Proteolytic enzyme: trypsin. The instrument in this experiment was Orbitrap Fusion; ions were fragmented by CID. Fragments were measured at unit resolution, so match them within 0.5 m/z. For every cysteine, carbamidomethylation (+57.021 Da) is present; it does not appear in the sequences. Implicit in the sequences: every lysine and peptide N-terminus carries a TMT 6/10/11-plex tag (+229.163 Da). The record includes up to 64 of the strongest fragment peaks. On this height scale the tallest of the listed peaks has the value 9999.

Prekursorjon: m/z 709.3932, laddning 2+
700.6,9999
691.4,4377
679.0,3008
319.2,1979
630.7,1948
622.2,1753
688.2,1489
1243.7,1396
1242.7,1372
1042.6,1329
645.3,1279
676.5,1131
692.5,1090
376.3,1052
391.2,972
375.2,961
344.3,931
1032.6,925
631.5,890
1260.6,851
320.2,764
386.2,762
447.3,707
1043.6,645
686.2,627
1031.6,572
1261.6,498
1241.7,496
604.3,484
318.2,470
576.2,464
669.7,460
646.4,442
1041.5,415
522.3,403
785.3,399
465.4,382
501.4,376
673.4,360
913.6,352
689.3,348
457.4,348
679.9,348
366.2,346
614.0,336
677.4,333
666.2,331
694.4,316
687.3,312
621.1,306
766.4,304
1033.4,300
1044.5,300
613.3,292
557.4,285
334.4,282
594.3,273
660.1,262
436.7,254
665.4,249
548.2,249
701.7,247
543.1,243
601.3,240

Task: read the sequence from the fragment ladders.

With a charge of 2+, the precursor at m/z 709.3932 amounts to 1416.772 Da as a neutral molecule.

y series | from C-terminus | start H2O + H+ (19.018):
y1 376.3: +357.3 = K(+229.16)
y ion 679.0: +302.7 = a gap that may be F + R, or M(+15.99) + R (this step gives no order)
y ion 766.4: +87.4 = S
y ion 1032.6: +266.2 = a gap that may be E + H (this step gives no order)
What remains between the final y ion and the whole peptide (MH+)? 385.2 = R with the terminal +229.16

b series | from N-terminus | start H+ (1.007):
b1 386.2: +385.2 = R with the terminal +229.16
b ion 913.6: +527.4 = unidentified residues
b ion 1042.6: +129.0 = E
Spacing between the final b ion and MH+ minus water: 357.2 = K(+229.16)

Given the precursor mass, the b ion at 913.6 and the y ion at 679.0 break bonds that are 173.8 apart: perhaps S + S

Combined: R[266.2]S[173.8]EK. These steps give only the mass of each gap.

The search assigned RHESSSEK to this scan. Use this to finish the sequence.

HE weighs 266.102, for the gap of 266.2.
SS weighs 174.064, for the gap of 173.8.
Its calculated mass is 1416.773 Da, and the precursor gives 1416.772.

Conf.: strong, 90%
Peak annotations:
- 376.3: y1
- 386.2: b1
- 679.0: y4
- 679.9: y4 13C
- 700.6: prec-18^2
- 766.4: y5
- 913.6: b6
- 1032.6: y7
- 1033.4: y7 13C
- 1042.6: b7
- 1043.6: b7 13C